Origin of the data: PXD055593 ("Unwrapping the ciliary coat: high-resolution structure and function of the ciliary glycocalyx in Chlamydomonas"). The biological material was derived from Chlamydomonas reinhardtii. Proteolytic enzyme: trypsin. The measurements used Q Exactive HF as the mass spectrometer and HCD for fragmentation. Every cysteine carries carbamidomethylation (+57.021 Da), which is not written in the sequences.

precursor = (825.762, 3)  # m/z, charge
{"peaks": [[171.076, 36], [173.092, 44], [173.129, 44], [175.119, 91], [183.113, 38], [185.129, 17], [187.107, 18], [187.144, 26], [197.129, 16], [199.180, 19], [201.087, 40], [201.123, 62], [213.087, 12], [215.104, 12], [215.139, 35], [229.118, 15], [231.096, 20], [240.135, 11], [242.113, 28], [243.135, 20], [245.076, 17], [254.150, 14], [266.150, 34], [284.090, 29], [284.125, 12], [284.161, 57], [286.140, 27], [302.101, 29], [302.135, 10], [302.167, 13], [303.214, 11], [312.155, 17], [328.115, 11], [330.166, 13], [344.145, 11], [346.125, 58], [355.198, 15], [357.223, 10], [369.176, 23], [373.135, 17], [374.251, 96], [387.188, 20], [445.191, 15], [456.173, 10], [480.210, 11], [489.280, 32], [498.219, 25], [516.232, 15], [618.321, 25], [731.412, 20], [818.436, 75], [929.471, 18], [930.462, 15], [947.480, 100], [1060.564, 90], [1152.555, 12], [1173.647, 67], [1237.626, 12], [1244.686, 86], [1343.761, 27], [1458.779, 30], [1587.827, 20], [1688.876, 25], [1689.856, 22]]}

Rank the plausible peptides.
#1 LSTAEGDITEDVALIESLEDAKR	secure

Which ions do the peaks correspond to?
internal-TA = 173.092, a2+ = 173.129, y1+ = 175.119, b2-H2O+ = 183.113, internal-AL = 185.129, internal-DV-CO = 187.107, internal-IT-CO = 187.144, internal-IT-H2O = 197.129, internal-AE = 201.087, b2+ = 201.123, internal-TE-H2O = 213.087, internal-DV = 215.104, internal-IT = 215.139, internal-DI = 229.118, internal-TE = 231.096, internal-IE = 243.135, internal-ED = 245.076, internal-EGD-H2O = 284.090, internal-TAE-H2O = 284.125, b3-H2O+ = 284.161, internal-GDI = 286.140, internal-EGD = 302.101, internal-TAE = 302.135, y2+ = 303.214, internal-DIT-H2O = 312.155, internal-TED-H2O = 328.115, internal-DIT = 330.166, internal-EDV = 344.145, internal-TED = 346.125, b4-H2O+ = 355.198, y3-NH3+ = 357.223, internal-AEGD = 373.135, y3+ = 374.251, internal-GDIT = 387.188, internal-TEDV = 445.191, y4+ = 489.280, y5+ = 618.321, y6+ = 731.412, y7+ = 818.436, y8-H2O+ = 929.471, y8-NH3+ = 930.462, y8+ = 947.480, y9+ = 1060.564, y10+ = 1173.647, y11+ = 1244.686, y12+ = 1343.761, y13+ = 1458.779, y14+ = 1587.827, y15+ = 1688.876

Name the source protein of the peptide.
Dynein alpha chain, flagellar outer arm (ODA11, Q39610), residues 3521 to 3543 (other genes whose proteins hold it: 1).

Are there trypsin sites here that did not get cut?
1; cleavage was missed after K22.